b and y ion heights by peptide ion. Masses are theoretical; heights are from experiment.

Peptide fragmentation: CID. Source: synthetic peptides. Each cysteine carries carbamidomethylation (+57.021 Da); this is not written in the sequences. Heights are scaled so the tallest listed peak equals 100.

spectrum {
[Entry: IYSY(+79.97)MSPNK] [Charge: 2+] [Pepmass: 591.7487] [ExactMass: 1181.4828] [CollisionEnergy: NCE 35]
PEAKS
[906.343, 100] "y7"
[535.207, 18] "y8^2"
[277.155, 17] "b2"
[576.281, 13] "y5"
[445.241, 12] "y4"
[358.208, 11] "y3"
[819.311, 8] "y6"
[1069.406, 7] "y8"
[453.675, 6] "y7^2"
[1036.385, 6] "b8"
[738.257, 5] "b5"
[825.289, 5] "b6"
[364.187, 4] "b3"
[223.124, 2] "y4^2"
[607.216, 2] "b4"
}

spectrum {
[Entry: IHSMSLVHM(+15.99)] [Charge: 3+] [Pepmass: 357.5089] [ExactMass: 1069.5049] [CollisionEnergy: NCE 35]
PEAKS
[402.181, 100] "y3"
[335.173, 39] "b6^2"
[258.136, 23] "y4^2"
[278.631, 22] "b5^2"
[556.255, 22] "b5"
[515.265, 21] "y4"
[303.112, 12] "y2"
[301.652, 10] "y5^2"
[469.223, 10] "b4"
[602.297, 10] "y5"
[201.594, 9] "y3^2"
[166.053, 7] "y1"
[338.182, 7] "b3"
[384.707, 5] "b7^2"
[235.115, 4] "b4^2"
[453.237, 4] "b8^2"
[669.339, 4] "b6"
[251.150, 3] "b2"
[479.218, 2] "y8^2"
[169.595, 1] "b3^2"
}

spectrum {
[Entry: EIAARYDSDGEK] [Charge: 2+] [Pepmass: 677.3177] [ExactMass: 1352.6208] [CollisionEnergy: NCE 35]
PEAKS
[1021.458, 100] "b9"
[819.400, 67] "b7"
[535.236, 54] "y5"
[333.177, 53] "y3"
[1207.523, 45] "b11"
[612.796, 41] "y11^2"
[556.254, 19] "y10^2"
[650.263, 18] "y6"
[448.204, 14] "y4"
[1111.501, 13] "y10"
[813.326, 11] "y7"
[1078.480, 8] "b10"
[604.265, 7] "b11^2"
[520.736, 6] "y9^2"
[541.309, 6] "b5"
[906.432, 5] "b8"
[1040.464, 4] "y9"
[243.134, 3] "b2"
[385.208, 3] "b4"
[539.744, 3] "b10^2"
[969.427, 3] "y8"
[276.155, 2] "y2"
[314.171, 2] "b3"
[325.635, 2] "y6^2"
[485.217, 2] "y8^2"
[704.373, 2] "b6"
[1224.585, 2] "y11"
[352.690, 1] "b6^2"
[407.167, 1] "y7^2"
[453.719, 1] "b8^2"
[511.233, 1] "b9^2"
}

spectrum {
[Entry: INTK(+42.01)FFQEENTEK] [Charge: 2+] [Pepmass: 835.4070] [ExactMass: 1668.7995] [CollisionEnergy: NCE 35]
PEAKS
[1171.527, 100] "y9"
[1024.458, 82] "y8"
[721.844, 60] "y11^2"
[877.390, 35] "y7"
[749.331, 33] "y6"
[1442.680, 18] "y11"
[620.289, 17] "y5"
[1341.632, 16] "y10"
[491.246, 15] "y4"
[646.356, 14] "b5"
[793.424, 11] "b6"
[921.483, 10] "b7"
[1179.568, 9] "b9"
[499.287, 7] "b4"
[778.865, 7] "y12^2"
[1050.526, 7] "b8"
[377.203, 6] "y3"
[671.320, 6] "y10^2"
[1293.611, 6] "b10"
[1523.701, 6] "b12"
[329.182, 4] "b3"
[1394.659, 4] "b11"
[647.309, 3] "b10^2"
[276.155, 2] "y2"
}

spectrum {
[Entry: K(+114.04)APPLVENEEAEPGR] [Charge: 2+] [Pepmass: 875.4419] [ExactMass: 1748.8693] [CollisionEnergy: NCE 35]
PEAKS
[718.854, 100] "y13^2"
[1436.702, 29] "y13"
[314.182, 8] "b2"
[329.193, 6] "y3"
[1421.691, 6] "b12"
[720.440, 4] "b6"
[1030.444, 4] "y9"
[621.372, 3] "b5"
[1339.649, 3] "y12"
[458.236, 2] "y4"
[529.273, 2] "y5"
[658.315, 2] "y6"
[670.328, 2] "y12^2"
[754.373, 2] "y14^2"
[849.483, 2] "b7"
[901.401, 2] "y8"
[1129.512, 2] "y10"
[1292.648, 1] "b11"
}

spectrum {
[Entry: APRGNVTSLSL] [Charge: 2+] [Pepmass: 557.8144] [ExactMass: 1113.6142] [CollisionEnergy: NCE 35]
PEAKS
[492.267, 100] "b10^2"
[896.495, 87] "b9"
[219.134, 44] "y2"
[448.751, 40] "b9^2"
[783.411, 23] "b8"
[696.379, 22] "b7"
[595.331, 21] "b6"
[520.298, 14] "y5"
[392.209, 8] "b8^2"
[419.250, 8] "y4"
[332.218, 7] "y3"
[522.296, 5] "y10^2"
[325.198, 3] "b3"
[983.527, 3] "b10"
[496.263, 2] "b5"
[348.693, 1] "b7^2"
}

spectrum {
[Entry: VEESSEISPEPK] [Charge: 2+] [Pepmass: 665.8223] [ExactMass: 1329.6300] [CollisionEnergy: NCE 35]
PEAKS
[557.293, 100] "y5"
[1102.526, 48] "y10"
[470.261, 47] "y4"
[774.352, 40] "b7"
[973.484, 32] "y9"
[861.384, 25] "b8"
[886.452, 23] "y8"
[799.420, 22] "y7"
[616.288, 20] "y11^2"
[1087.479, 17] "b10"
[229.118, 14] "b2"
[244.166, 14] "y2"
[445.193, 12] "b4"
[358.161, 11] "b3"
[551.767, 11] "y10^2"
[487.245, 9] "y9^2"
[532.225, 9] "b5"
[670.377, 6] "y6"
[373.208, 5] "y3"
[443.729, 4] "y8^2"
[400.213, 3] "y7^2"
[958.436, 3] "b9"
[1184.532, 3] "b11"
[335.692, 2] "y6^2"
[1231.569, 2] "y11"
}

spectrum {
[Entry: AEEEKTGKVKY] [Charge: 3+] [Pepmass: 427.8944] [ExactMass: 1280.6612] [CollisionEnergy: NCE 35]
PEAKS
[541.298, 100] "y9^2"
[605.819, 33] "y10^2"
[201.087, 27] "b2"
[412.255, 20] "y7^2"
[476.777, 17] "y8^2"
[550.801, 11] "b10^2"
[348.208, 5] "y6^2"
[182.081, 4] "y1"
[459.172, 4] "b4"
[409.245, 3] "y3"
[695.409, 3] "y6"
[297.684, 2] "y5^2"
[310.176, 2] "y2"
[330.130, 2] "b3"
[594.361, 2] "y5"
}

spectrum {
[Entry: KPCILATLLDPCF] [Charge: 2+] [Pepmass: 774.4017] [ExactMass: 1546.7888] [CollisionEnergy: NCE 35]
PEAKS
[1125.634, 100] "b10"
[423.170, 60] "y3"
[1010.607, 38] "b9"
[691.862, 27] "b12^2"
[538.197, 24] "y4"
[683.391, 15] "b6"
[897.523, 12] "b8"
[764.365, 11] "y6"
[784.439, 10] "b7"
[326.117, 8] "y2"
[612.354, 6] "b5"
[865.412, 6] "y7"
[651.281, 5] "y5"
[936.450, 4] "y8"
[499.270, 2] "b4"
[563.320, 2] "b10^2"
[611.847, 2] "b11^2"
[1049.534, 2] "y9"
[1222.686, 2] "b11"
}

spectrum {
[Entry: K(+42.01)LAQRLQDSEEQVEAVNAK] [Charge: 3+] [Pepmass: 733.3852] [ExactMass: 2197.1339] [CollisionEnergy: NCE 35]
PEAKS
[631.341, 100] "y6"
[784.407, 89] "b13^2"
[933.981, 88] "b16^2"
[723.839, 65] "y13^2"
[848.929, 54] "b14^2"
[670.844, 52] "b11^2"
[502.298, 49] "y5"
[884.447, 45] "b15^2"
[858.468, 37] "y8"
[1026.521, 35] "b18^2"
[332.193, 31] "y3"
[957.979, 29] "y17^2"
[606.323, 27] "b10^2"
[880.536, 25] "b7"
[991.003, 25] "b17^2"
[987.511, 22] "y9"
[431.261, 17] "y4"
[995.563, 16] "b8"
[639.394, 15] "b5"
[541.801, 14] "b9^2"
[602.296, 14] "y11^2"
[1211.638, 13] "b10"
[752.478, 12] "b6"
[659.810, 11] "y12^2"
[922.461, 11] "y16^2"
[498.285, 10] "b8^2"
[284.197, 9] "b2"
[558.780, 9] "y10^2"
[1318.612, 9] "y12"
[440.772, 8] "b7^2"
[494.259, 8] "y9^2"
[1340.680, 8] "b11"
[355.234, 7] "b3"
[1082.595, 7] "b9"
[429.738, 6] "y8^2"
[1014.521, 6] "y18^2"
[1116.553, 6] "y10"
[1203.585, 6] "y11"
[316.174, 5] "y6^2"
[483.293, 5] "b4"
[780.381, 5] "y14^2"
[242.150, 3] "b4^2"
[320.200, 3] "b5^2"
[376.742, 3] "b6^2"
[216.134, 1] "y4^2"
[218.150, 1] "y2"
[251.653, 1] "y5^2"
[365.708, 1] "y7^2"
}

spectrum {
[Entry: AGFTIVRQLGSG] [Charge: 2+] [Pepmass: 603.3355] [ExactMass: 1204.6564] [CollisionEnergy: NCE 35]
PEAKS
[565.819, 100] "b11^2"
[716.405, 89] "y7"
[986.578, 80] "b9"
[522.303, 49] "b10^2"
[617.337, 43] "y6"
[490.266, 36] "b5"
[493.793, 32] "b9^2"
[1043.600, 28] "b10"
[873.494, 23] "b8"
[589.334, 19] "b6"
[829.489, 19] "y8"
[745.436, 18] "b7"
[220.093, 15] "y3"
[539.306, 14] "y10^2"
[930.537, 14] "y9"
[567.817, 12] "y11^2"
[461.235, 11] "y5"
[377.182, 10] "b4"
[358.706, 7] "y7^2"
[333.177, 6] "y4"
[415.248, 6] "y8^2"
[465.772, 6] "y9^2"
[437.251, 5] "b8^2"
[276.134, 4] "b3"
[373.221, 1] "b7^2"
}

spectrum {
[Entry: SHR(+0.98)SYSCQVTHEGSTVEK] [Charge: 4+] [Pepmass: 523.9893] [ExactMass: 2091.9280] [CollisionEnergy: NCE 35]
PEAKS
[731.336, 100] "y13^2"
[607.804, 88] "y11^2"
[687.820, 75] "y12^2"
[487.893, 57] "y13^3"
[494.241, 54] "y9^2"
[543.775, 38] "y10^2"
[458.882, 33] "y12^3"
[293.785, 19] "b7^3"
[504.204, 19] "b8^2"
[632.279, 18] "b5"
[440.174, 16] "b7^2"
[510.885, 14] "b13^3"
[360.159, 11] "b6^2"
[443.717, 11] "y8^2"
[469.215, 11] "b4"
[316.643, 10] "b5^2"
[553.738, 8] "b9^2"
[542.247, 7] "y14^3"
[620.325, 6] "y6"
[719.311, 6] "b6"
[405.539, 5] "y11^3"
[476.271, 5] "y4"
[491.877, 5] "b12^3"
[225.098, 4] "b2"
[448.863, 4] "b11^3"
[539.895, 4] "b14^3"
[571.258, 4] "y15^3"
[604.262, 4] "b10^2"
[749.368, 4] "y7"
[375.224, 3] "y3"
[382.183, 3] "b3"
[623.620, 3] "y16^3"
[649.615, 3] "b17^3"
[276.155, 2] "y2"
[669.306, 2] "y17^3"
[672.791, 2] "b11^2"
[812.867, 2] "y14^2"
[310.666, 1] "y6^2"
[362.852, 1] "y10^3"
[563.304, 1] "y5"
[606.601, 1] "b16^3"
[765.823, 1] "b13^2"
[879.341, 1] "b7"
}

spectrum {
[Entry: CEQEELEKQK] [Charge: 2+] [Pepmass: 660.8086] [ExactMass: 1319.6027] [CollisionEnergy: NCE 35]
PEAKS
[645.393, 100] "y5"
[403.266, 96] "y3"
[774.436, 89] "y6"
[903.478, 88] "y7"
[1031.537, 85] "y8"
[532.309, 79] "y4"
[918.351, 72] "b7"
[418.139, 61] "b3"
[290.081, 49] "b2"
[1174.505, 49] "b9"
[547.182, 40] "b4"
[275.171, 31] "y2"
[789.308, 29] "b6"
[580.793, 26] "y9^2"
[516.272, 25] "y8^2"
[1046.446, 24] "b8"
[676.224, 21] "b5"
[387.721, 20] "y6^2"
[587.756, 16] "b9^2"
[1160.579, 7] "y9"
[452.243, 4] "y7^2"
[523.727, 2] "b8^2"
[323.200, 1] "y5^2"
}

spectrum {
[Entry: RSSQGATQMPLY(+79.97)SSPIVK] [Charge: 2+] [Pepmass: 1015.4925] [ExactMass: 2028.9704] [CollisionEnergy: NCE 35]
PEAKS
[947.436, 100] "b9"
[1083.549, 58] "y9"
[816.396, 38] "b8"
[986.496, 30] "y8"
[1214.589, 30] "y10"
[1400.603, 24] "b12"
[1157.573, 21] "b11"
[942.440, 17] "b17^2"
[456.318, 15] "y4"
[1784.804, 15] "b16"
[688.337, 14] "b7"
[892.906, 14] "b16^2"
[937.442, 13] "y17^2"
[1443.695, 13] "y12"
[873.412, 11] "y7"
[893.926, 11] "y16^2"
[587.290, 10] "b6"
[787.837, 10] "b14^2"
[850.410, 10] "y15^2"
[630.382, 9] "y6"
[1574.667, 9] "b14"
[1487.635, 7] "b13"
[522.748, 6] "b10^2"
[1571.754, 6] "y14"
[1786.844, 6] "y16"
[1883.872, 6] "b17"
[757.870, 5] "y13^2"
[836.363, 5] "b15^2"
[1044.489, 5] "b10"
[543.350, 4] "y5"
[722.351, 4] "y12^2"
[786.381, 4] "y14^2"
[1514.732, 4] "y13"
[331.172, 3] "b3"
[359.265, 3] "y3"
[459.231, 3] "b4"
[474.222, 3] "b9^2"
[579.290, 3] "b11^2"
[744.321, 3] "b13^2"
[516.253, 2] "b5"
[542.278, 2] "y9^2"
[607.798, 2] "y10^2"
[671.827, 2] "y11^2"
[1342.648, 2] "y11"
[700.805, 1] "b12^2"
[1671.720, 1] "b15"
[1873.877, 1] "y17"
}